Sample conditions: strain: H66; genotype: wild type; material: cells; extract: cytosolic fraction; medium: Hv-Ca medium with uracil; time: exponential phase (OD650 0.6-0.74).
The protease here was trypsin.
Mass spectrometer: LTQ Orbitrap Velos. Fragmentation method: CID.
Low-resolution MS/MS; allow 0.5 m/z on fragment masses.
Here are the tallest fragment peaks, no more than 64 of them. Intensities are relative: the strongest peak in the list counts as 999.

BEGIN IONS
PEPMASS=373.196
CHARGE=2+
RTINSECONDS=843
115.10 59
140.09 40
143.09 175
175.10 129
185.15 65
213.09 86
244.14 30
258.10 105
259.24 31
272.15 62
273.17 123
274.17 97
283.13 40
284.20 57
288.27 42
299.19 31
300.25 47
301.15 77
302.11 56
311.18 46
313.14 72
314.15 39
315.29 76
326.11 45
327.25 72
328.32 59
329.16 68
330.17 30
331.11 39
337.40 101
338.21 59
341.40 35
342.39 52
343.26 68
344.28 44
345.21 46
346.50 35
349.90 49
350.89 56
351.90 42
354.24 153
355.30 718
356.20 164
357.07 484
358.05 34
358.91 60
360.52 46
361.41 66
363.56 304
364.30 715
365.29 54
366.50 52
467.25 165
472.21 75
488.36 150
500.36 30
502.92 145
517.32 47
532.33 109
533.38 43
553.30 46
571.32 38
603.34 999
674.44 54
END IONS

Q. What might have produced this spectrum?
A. AADDVVR 95%

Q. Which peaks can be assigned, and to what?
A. 115.10 -> a2; 143.09 -> b2; 175.10 -> y1; 258.10 -> b3; 274.17 -> y2; 355.30 -> y3-H2O; 364.30 -> prec-H2O++; 472.21 -> b5; 488.36 -> y4; 553.30 -> b6-H2O; 571.32 -> b6; 603.34 -> y5; 674.44 -> y6